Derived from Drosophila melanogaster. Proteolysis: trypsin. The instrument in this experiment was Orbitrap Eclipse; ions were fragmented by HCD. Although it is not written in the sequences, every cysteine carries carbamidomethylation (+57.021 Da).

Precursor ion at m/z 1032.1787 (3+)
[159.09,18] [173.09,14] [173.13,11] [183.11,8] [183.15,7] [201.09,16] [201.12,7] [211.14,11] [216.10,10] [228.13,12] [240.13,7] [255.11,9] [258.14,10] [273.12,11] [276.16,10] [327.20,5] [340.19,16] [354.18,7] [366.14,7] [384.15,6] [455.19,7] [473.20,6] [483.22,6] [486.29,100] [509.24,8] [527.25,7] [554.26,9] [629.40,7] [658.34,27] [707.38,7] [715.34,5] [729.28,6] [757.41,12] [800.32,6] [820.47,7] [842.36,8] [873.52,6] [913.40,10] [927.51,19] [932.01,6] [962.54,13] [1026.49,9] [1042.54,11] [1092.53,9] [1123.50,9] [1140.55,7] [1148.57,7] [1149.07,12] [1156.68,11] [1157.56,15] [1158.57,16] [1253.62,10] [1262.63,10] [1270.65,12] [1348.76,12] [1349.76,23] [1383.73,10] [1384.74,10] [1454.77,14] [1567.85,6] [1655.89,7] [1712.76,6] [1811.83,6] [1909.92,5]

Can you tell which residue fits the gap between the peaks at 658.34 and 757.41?
The gap comes to 99.07. The residue that fits is valine (V), residue mass 99.07.

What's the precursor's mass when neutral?
3093.514 Da, i.e. (m/z − 1.00728) × 3.

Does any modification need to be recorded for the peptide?
Modifications to report: none.

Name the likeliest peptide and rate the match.
- AEGNTVQVLACCHSLALLDDGLVGDPLEK - 99%

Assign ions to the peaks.
- 173.09: a2
- 173.13: internal TV-CO
- 183.11: internal TV-H2O
- 183.15: internal PL-CO
- 201.09: b2
- 201.12: internal TV
- 211.14: internal PL
- 216.10: internal NT
- 228.13: internal VQ
- 255.11: internal GNT-H2O
- 258.14: y2-H2O
- 273.12: internal GNT
- 276.16: y2
- 327.20: internal VQV
- 340.19: internal PLE
- 455.19: b5-H2O
- 473.20: b5
- 486.29: y4
- 554.26: b6-H2O
- 658.34: y6
- 757.41: y7
- 927.51: y9
- 1026.49: precursor-NH3^3+
- 1042.54: y10
- 1140.55: y11-NH3
- 1148.57: y21^2+
- 1149.07: y21^2+ 13C
- 1157.56: y11
- 1158.57: y11 13C
- 1253.62: y12-NH3
- 1270.65: y12
- 1383.73: y13
- 1384.74: y13 13C
- 1454.77: y14
- 1567.85: y15

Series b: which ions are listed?
b2 and b5.

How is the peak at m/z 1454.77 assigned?
The ion y14 accounts for m/z 1454.77: the last 14 residues (ALLDDGLVGDPLEK), charge 1+.

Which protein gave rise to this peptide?
BcDNA.GH06032 (BcDNA.GH06032, Q9Y139), residues 568 to 596; number of other genes with the same peptide: 2.